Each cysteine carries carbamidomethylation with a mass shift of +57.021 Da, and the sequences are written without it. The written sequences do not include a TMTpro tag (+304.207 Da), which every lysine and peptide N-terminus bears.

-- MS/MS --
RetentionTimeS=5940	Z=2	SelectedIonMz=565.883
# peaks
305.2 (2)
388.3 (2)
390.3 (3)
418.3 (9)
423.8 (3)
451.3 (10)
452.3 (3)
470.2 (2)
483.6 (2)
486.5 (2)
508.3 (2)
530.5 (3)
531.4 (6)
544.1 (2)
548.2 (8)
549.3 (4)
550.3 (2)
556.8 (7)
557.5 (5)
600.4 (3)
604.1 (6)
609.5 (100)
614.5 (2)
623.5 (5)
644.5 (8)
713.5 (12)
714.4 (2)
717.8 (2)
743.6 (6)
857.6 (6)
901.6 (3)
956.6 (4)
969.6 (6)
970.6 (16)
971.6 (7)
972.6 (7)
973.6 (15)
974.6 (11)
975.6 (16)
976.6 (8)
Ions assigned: 388.3 = y3, 600.4 = y5, 713.5 = y6, 418.3 = b1, 531.4 = b2, 644.5 = b3, 743.6 = b4, 857.6 = b5, 956.6 = b6, 470.2 = y4-NH3, 390.3 = a1, 556.8 = prec-H2O(2+), 714.4 = y6 isotope
Leading candidate: IILVNVR
Probability: 0.98
Modifications: only the fixed ones
Formula: C46[13C]7H96N12[15N]2O12
Calculated monoisotopic mass: 1129.7508 Da
Intensity explained: 22%
Cleavages seen: 6 of 6
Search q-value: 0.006
Source protein: Tetratricopeptide repeat protein 27 (TTC27, Q6P3X3)
Residues: 166-172
Protein's organism: Homo sapiens
Neutral mass: 1129.751 Da

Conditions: Source organism: Homo sapiens. The sample: strain: HEK293; material: streptavidin pulldown of cell lysate; extract: biotinylated proteins (BASU proximity labelling, streptavidin enrichment); mixed conditions: ZIKV sfRNA-BoxB or control RNA motif, Zika virus or mock infection. The peptides result from digestion with trypsin. MS/MS on Q Exactive HF, fragmentation by CID. Fragment m/z values are accurate only to about 0.5.